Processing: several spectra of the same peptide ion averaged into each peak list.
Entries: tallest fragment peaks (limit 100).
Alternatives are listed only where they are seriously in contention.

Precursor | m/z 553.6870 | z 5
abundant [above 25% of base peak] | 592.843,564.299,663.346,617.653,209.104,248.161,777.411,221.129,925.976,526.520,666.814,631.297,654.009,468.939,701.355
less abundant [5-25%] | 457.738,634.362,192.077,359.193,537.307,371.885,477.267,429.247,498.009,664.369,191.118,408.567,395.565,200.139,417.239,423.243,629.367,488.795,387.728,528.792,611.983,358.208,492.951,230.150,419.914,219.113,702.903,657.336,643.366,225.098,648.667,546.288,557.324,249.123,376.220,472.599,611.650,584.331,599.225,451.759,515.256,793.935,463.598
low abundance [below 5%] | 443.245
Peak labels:
m/z 248.16: y2 +TK
m/z 376.22: y3 +Q
m/z 477.27: y4 +T
m/z 564.30: y5 +S
m/z 777.41: y7 +NV
m/z 457.74: y8^2+ +H
m/z 515.26: y9^2+ +D
m/z 631.30: y11^2+ +TM
m/z 666.81: y12^2+ +A
m/z 209.10: b2 +AH
m/z 387.73: b7^2+
m/z 451.76: b8^2+ +Q
m/z 528.79: b10^2+ +PG
m/z 592.84: b11^2+ +K
m/z 395.57: b11^3+
m/z 643.37: b12^2+ +T
m/z 429.25: b12^3+
m/z 925.98: b17^2+
m/z 617.65: b17^3+
m/z 701.36: b19^3+ +HN
m/z 230.15: y2-H2O
m/z 358.21: y3-H2O
m/z 359.19: y3-NH3
m/z 546.29: y5-H2O
m/z 443.25: b8-NH3^2+
m/z 584.33: b11-NH3^2+
m/z 634.36: b12-H2O^2+
m/z 793.94: b15-H2O^2+
m/z 191.12: int(FA-CO)
m/z 219.11: int(FA)
m/z 221.13: int(TF-CO)
m/z 249.12: int(TF)
Assignment: AHGRPVRQPGKTFATMDHNVSTQTK
Confidence: almost certain
Molecular formula: C117H190N40O36S | Theoretical neutral mass: 2763.3987 Da | Source protein: 3-isopropylmalate dehydratase large subunit (leuC, P0A6A6) | Location: 46-70 | Taxon: Escherichia coli

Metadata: The analysed material came from Escherichia coli. MS/MS fragmentation: HCD.